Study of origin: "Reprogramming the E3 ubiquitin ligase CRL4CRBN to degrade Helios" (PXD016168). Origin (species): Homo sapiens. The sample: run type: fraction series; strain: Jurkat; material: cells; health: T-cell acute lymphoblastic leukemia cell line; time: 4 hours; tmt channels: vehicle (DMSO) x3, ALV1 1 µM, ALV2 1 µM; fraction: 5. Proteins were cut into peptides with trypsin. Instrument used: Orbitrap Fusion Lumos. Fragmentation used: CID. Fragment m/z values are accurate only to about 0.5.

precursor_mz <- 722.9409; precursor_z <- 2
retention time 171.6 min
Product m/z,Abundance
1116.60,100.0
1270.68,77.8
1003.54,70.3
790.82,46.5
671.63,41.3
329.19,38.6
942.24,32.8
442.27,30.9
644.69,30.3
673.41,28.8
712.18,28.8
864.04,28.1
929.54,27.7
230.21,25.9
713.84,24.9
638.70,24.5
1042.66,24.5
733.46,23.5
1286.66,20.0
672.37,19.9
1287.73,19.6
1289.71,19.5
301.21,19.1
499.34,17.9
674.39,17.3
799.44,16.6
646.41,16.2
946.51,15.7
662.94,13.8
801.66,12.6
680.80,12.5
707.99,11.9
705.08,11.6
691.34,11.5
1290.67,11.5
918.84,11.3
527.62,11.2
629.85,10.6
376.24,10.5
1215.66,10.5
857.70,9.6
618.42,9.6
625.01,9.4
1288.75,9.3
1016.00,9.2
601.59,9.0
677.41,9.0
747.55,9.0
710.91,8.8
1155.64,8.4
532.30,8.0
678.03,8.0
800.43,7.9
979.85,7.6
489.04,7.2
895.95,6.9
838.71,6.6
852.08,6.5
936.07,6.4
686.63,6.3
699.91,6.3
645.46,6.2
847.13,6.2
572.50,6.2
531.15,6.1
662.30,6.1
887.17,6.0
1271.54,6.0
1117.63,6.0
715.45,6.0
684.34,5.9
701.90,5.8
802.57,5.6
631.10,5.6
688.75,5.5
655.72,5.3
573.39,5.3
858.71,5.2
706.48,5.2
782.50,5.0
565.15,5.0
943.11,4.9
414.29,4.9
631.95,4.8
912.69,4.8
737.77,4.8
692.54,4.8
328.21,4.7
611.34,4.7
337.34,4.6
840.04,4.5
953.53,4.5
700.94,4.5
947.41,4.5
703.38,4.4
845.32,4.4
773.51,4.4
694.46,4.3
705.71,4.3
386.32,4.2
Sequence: (tmt)-VLGFSPVIIDR (near certain)
Modified residues: a TMT 6/10/11-plex tag on the N-terminus | Chemical formula: C65[13C]4H114N15[15N]O17 | Theoretical neutral mass: 1443.8652 Da | Mass error: +1.4 ppm | Share of listed intensity explained: 41% | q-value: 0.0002 | Source protein: Isoform 2 of Caspase recruitment domain-containing protein 19 (CARD19, Q96LW7-2) | Residues: 156-166 | Taxon: Homo sapiens | Neutral mass: 1443.867 Da | Residues the ladder does not order: P6-V7
Assignments: 301.21 [a_1+], 329.19 [b_1+], 414.29 [a_2+], 442.27 [b_2+], 499.34 [b_3+], 618.42 [a_4+], 646.41 [b_4+], 694.46 [y_6-H2O+], 713.84 [p-H2O++], 715.45 [b_5-H2O+], 733.46 [b_5+], 782.50 [y_7-NH3+], 799.44 [y_7+], 800.43 [y_7+ isotope], 929.54 [b_7+], 946.51 [y_8+], 947.41 [y_8+ isotope], 1003.54 [y_9+], 1042.66 [b_8+], 1116.60 [y_10+], 1117.63 [y_10+ isotope], 1155.64 [b_9+], 1270.68 [b_10+], 1271.54 [b_10+ isotope]